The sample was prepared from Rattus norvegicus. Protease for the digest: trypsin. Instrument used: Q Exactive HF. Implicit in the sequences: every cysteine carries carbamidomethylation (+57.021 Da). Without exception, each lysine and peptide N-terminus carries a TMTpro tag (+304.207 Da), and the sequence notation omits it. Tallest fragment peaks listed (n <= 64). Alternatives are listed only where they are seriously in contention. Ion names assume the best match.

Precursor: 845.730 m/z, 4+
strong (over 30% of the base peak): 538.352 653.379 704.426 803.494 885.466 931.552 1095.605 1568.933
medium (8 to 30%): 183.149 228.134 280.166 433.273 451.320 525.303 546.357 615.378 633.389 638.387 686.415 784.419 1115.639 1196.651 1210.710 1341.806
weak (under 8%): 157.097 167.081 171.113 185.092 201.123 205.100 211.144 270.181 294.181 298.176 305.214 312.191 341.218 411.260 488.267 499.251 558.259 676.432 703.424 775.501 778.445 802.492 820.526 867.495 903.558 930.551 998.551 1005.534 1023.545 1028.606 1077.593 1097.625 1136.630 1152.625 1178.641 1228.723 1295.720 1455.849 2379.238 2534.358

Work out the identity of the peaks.
y1: 451.320
y2: 538.352
y3: 653.379
y4: 784.419
y5: 885.466
y6: 998.551
y7: 1095.605
y8: 1196.651
y9: 1295.720
b1: 433.273
b2: 546.357
b3: 633.389
b4: 704.426
b5: 803.494
b6: 931.552
b7: 1028.606
b8: 1115.639
b9: 1228.723
b10: 1341.806
b11: 1455.849
b12: 1568.933
y7-H2O: 1077.593
y8-H2O: 1178.641
b3-H2O: 615.378
b4-H2O: 686.415
b8-H2O: 1097.625
b9-H2O: 1210.710
a4: 676.432
a5: 775.501
a6: 903.558
internal PS-CO: 157.097
internal PS-H2O: 167.081
internal AV: 171.113
internal PI-CO: 183.149
internal PS: 185.092
internal IS: 201.123
internal PI: 211.144
internal VQ: 228.134
internal PSI-H2O: 280.166
internal TPI-H2O: 294.181
internal PSI: 298.176
internal TPI: 312.191
internal IIN: 341.218
internal PSII: 411.260
internal PSIIN: 525.303
internal PITMD: 558.259
internal PSIINL: 638.387
whole tag: 305.214

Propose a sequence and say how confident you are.
QISAVQPSIINLSAASSLVTPITMDSK - almost certain, 99%

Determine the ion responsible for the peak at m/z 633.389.
mz=633.389; ion=b3; description=the first 3 residues (QIS), charge 1+

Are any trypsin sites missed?
None were missed.

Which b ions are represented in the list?
b1, b2, b3, b4, b5, b6, b7, b8, b9, b10, b11 and b12.